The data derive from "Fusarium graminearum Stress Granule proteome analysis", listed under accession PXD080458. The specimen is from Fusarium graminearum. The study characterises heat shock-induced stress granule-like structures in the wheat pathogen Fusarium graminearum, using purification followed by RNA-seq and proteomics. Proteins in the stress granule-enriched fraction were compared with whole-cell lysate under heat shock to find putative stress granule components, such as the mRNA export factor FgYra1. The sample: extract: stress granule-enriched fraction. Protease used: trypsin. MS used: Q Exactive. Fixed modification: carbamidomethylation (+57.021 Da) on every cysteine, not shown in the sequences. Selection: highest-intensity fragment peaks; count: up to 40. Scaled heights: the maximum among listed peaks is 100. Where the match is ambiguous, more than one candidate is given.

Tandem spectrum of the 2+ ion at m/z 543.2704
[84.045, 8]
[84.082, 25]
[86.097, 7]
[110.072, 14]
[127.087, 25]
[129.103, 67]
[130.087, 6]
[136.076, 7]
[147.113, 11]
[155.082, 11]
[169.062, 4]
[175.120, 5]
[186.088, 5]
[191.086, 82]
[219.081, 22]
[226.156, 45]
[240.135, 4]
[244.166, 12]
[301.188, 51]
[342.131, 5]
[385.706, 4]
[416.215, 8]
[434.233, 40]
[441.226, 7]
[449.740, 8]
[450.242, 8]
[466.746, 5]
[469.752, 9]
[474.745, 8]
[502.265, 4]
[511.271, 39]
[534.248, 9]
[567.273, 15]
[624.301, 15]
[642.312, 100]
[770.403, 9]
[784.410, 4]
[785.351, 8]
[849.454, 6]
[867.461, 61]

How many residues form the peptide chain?
Length: 10 residues.

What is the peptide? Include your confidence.
* M(+15.99)APKPEDGPK: confident, 99%

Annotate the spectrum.
immonium E-H2O = 84.045, immonium K-NH3 = 84.082, y1-H2O = 129.103, y1-NH3 = 130.087, y1 = 147.113, b2-CH4SO = 155.082, a2 = 191.086, b2 = 219.081, y2-H2O = 226.156, y2 = 244.166, y3 = 301.188, PED internal = 342.131, y7^2 = 385.706, y4 = 416.215, y8^2 = 434.233, y9^2 = 469.752, p-CH4SO^2 = 511.271, y6-H2O = 624.301, y6 = 642.312, y7 = 770.403, b7 = 785.351, y8-H2O = 849.454, y8 = 867.461

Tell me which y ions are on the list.
y1, y2, y3, y4, y6, y7, y8 and y9.

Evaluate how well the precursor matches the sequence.
The calculated m/z comes out at 543.2684, for an error of +3.6 ppm.